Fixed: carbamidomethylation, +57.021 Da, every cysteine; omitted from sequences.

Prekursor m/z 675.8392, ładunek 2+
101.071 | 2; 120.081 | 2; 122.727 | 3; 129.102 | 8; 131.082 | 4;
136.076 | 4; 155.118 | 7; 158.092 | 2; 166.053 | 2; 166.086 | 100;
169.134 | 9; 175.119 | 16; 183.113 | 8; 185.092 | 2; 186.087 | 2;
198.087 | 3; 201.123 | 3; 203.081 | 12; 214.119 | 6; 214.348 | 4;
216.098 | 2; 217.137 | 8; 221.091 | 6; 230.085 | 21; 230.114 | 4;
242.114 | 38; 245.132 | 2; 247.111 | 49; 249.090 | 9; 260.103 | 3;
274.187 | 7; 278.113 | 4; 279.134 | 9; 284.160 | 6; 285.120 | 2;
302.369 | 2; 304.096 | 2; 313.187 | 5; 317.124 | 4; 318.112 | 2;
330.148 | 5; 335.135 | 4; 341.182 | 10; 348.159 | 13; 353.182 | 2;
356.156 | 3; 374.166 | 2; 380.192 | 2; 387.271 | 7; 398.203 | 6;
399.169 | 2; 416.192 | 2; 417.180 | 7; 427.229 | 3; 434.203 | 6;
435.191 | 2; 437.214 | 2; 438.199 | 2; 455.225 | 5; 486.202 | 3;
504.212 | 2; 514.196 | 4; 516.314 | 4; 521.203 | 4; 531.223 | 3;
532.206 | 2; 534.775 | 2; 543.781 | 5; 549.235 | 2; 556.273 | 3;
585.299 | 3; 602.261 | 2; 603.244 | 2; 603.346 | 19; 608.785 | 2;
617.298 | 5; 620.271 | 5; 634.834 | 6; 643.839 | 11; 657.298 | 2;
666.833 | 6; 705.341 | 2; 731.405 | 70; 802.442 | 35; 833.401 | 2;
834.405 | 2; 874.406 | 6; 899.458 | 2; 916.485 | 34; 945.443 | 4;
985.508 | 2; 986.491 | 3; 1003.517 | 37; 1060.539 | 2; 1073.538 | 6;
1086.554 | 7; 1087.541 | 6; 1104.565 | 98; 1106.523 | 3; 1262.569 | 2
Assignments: 175.119: y1; 274.187: y2; 387.271: y3; 516.314: y4; 603.346: y5; 731.405: y7; 802.442: y8; 916.485: y9; 1003.517: y10; 1104.565: y11; 247.111: b2; 348.159: b3; 435.191: b4; 549.235: b5; 620.271: b6; 158.092: y1-NH3; 899.458: y9-NH3; 985.508: y10-H2O; 986.491: y10-NH3; 1086.554: y11-H2O; 1087.541: y11-NH3; 543.781: y11-H2O^2; 617.298: y12-H2O^2; 183.113: b2-CH4SO; 284.160: b3-CH4SO; 330.148: b3-H2O; 417.180: b4-H2O; 531.223: b5-H2O; 532.206: b5-NH3; 556.273: b6-CH4SO; 602.261: b6-H2O; 603.244: b6-NH3; 643.839: p-CH4SO^2; 666.833: p-H2O^2; 186.087: internal NA; 198.087: internal GAS-H2O; 216.098: internal GAS; 249.090: internal M[+15.9949]T; 374.166: internal TSNA
Potential peptides:
#1 VM[+15.9949]TSNAGASELVR, 0.50
#2 VM[+15.9949]TSNAGASEIVR, 0.50
These differ only by I and L, which have the same mass.
Observed mass: 1349.664 Da

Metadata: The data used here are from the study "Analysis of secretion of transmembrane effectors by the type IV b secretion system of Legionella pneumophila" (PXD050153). Organism: Legionella pneumophila. Proteolysis was carried out with trypsin. Mass spectrometer: Q Exactive. Fragmentation method: HCD.